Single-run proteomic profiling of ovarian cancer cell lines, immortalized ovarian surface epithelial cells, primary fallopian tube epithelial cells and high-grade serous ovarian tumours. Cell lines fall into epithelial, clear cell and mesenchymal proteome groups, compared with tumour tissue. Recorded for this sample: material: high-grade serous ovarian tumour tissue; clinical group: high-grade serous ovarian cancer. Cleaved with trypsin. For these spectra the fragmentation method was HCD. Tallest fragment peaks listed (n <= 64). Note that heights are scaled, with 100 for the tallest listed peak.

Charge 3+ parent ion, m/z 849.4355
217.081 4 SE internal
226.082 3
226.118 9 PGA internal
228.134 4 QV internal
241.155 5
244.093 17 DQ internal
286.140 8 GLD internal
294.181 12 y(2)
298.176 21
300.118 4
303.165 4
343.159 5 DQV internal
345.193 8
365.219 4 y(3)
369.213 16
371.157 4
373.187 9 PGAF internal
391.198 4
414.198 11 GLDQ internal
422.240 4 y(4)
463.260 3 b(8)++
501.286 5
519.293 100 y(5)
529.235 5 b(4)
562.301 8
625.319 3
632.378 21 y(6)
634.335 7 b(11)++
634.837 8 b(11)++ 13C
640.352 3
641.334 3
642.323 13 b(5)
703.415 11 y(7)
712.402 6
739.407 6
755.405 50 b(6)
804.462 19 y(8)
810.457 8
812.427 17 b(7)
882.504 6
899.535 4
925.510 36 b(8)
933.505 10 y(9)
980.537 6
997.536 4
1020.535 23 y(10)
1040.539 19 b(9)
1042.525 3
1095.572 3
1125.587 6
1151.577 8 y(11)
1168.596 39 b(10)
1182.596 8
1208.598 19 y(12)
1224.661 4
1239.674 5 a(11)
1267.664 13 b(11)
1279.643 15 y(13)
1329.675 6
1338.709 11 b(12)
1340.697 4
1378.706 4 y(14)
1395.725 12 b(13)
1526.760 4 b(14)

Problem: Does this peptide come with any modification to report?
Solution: Yes. To be listed: carbamylation on the N-terminus.

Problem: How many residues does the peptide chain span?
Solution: 24 residues in total.

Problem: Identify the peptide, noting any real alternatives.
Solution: [Carbamyl]-DVDRIIGLDQVAGMSETALPGAFK
How sure: 99%